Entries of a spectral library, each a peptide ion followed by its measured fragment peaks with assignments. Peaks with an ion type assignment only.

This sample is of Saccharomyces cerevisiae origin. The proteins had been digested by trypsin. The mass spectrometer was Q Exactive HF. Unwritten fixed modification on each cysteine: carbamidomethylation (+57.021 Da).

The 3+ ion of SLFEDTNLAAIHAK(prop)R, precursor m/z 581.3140
> 110.071 <6> (H immonium)
> 120.081 <68> (F immonium)
> 173.128 <100> (a2)
> 175.119 <11> (y1)
> 199.072 <2> (int. DT-H2O)
> 200.139 <3> (int. NL-CO)
> 201.124 <24> (b2)
> 216.099 <6> (int. TN)
> 217.080 <4> (int. DT)
> 228.135 <2> (int. NL)
> 245.076 <1> (int. ED)
> 249.123 <17> (int. FE-CO)
> 277.118 <10> (int. FE)
> 284.169 <2> (y4++)
> 299.172 <1> (int. NLA)
> 313.113 <4> (int. DTN-H2O)
> 329.180 <3> (int. TNL)
> 331.125 <4> (int. DTN)
> 359.241 <3> (y2)
> 392.148 <2> (int. FED)
> 411.750 <2> (y7++)
> 430.275 <14> (y3)
> 468.293 <1> (y8++)
> 550.313 <2> (y4-NH3)
> 567.336 <45> (y4)
> 680.422 <26> (y5)
> 751.456 <61> (y6)
> 822.495 <87> (y7)
> 935.577 <20> (y8)
> 1049.635 <5> (y9)
> 1150.653 <3> (y10)
> 1265.680 <9> (y11)
Assignment confidence: 90%